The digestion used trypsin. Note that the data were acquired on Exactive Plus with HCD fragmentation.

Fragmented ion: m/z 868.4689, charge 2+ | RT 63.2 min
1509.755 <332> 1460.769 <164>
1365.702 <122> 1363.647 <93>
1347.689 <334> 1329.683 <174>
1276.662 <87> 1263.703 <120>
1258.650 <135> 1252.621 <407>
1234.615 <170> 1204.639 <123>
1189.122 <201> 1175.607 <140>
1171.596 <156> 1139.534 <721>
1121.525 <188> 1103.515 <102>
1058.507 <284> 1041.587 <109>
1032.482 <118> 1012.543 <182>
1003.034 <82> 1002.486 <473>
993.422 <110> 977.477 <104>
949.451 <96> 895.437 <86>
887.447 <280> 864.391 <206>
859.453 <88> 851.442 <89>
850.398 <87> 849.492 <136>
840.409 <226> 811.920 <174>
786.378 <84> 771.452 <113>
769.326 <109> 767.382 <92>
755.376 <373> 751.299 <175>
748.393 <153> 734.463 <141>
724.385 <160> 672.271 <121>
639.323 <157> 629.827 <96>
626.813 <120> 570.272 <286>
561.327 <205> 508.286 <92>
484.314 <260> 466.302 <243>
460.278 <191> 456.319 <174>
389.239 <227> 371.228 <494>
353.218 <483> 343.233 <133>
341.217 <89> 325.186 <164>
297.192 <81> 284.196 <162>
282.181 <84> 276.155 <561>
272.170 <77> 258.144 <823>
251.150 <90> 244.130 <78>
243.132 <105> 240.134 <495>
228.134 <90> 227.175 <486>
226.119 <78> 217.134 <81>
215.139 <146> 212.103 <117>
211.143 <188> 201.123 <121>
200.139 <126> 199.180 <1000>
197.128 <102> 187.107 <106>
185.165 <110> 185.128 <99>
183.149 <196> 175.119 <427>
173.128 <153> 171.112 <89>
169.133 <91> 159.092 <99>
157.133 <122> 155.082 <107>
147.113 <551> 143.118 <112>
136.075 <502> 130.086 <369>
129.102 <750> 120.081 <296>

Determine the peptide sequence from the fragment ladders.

A precursor at m/z 868.4689 with charge 2+ means a neutral mass of 1734.923 Da.

For the y series, read from the C-terminus and start from water plus a proton (19.018):
y1 147.113: +128.095 = K
y2 276.155: +129.042 = E
y3 389.239: +113.084 = L/I
y4 460.278: +71.039 = A
y5 561.327: +101.049 = T
y6 724.385: +163.058 = Y
y7 887.447: +163.062 = Y
y8 1002.486: +115.039 = D
y9 1139.534: +137.048 = H
y10 1252.621: +113.087 = L/I
y11 1365.702: +113.081 = L/I
y13 1509.755: +144.053 = maybe G + S; order not shown
How far from the last y ion to MH+? 226.18 = maybe L/I + L/I

b fragments, read from the N-terminus, starting with one proton (1.007):
b2 227.175: +226.168 = maybe L/I + L/I
b3 284.196: +57.021 = G
b4 371.228: +87.032 = S
b5 484.314: +113.086 = L/I
b7 734.463: +250.149 = maybe H + L/I; order not shown
b9 1012.543: +278.080 = maybe D + Y, or M + M(+15.99); order not shown
b10 1175.607: +163.064 = Y
b11 1276.662: +101.055 = T
b12 1347.689: +71.027 = A
b13 1460.769: +113.080 = L/I
From the last b ion to the whole peptide (MH+, less water): 257.15 = maybe E + K, or R + T; order not shown

That gives [gap 226.168]GSLLHDYYTALEK; these steps do not settle the rest. Each L may be isoleucine.

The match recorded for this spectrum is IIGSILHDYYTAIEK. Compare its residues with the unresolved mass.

- II: calculated 226.168, observed 226.168
Whole peptide: calculated 1734.919 Da, measured 1734.923.

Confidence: confident, 99%
Identified fragments: y1-H2O (129.10); y1-NH3 (130.09); imm. Y (136.08); internal IG-CO (143.12); y1 (147.11); internal AI-CO (157.13); internal IG (171.11); internal SI-CO (173.13); internal AI (185.13); a2 (199.18); internal SI (201.12); b2 (227.18); internal LH (251.15); y2-H2O (258.14); y2 (276.16); b3 (284.20); a4 (343.23); b4-H2O (353.22); b4 (371.23); y3 (389.24); a5 (456.32); y4 (460.28); b5-H2O (466.30); b5 (484.31); y5 (561.33); y9 2+ (570.27); y10 2+ (626.81); b11-H2O 2+ (629.83); y6 (724.39); b7 (734.46); y13 2+ (755.38); y14 2+ (811.92); precursor-H2O 2+ (859.45); y7 (887.45); y8 (1002.49); b9 (1012.54); y9-H2O (1121.53); y9 (1139.53); b10 (1175.61); y10-H2O (1234.62); y10 (1252.62); b11-H2O (1258.65); b11 (1276.66); b12-H2O (1329.68); b12 (1347.69); y11 (1365.70); b13 (1460.77); y13 (1509.76)
Likely interfering peptide: ELPGGLIYQQPFYGR (2+, m/z 869.45): y1 (175.12); b2 (243.13); y5 (639.32); y6 (767.38); y7 (895.44); y8 (1058.51)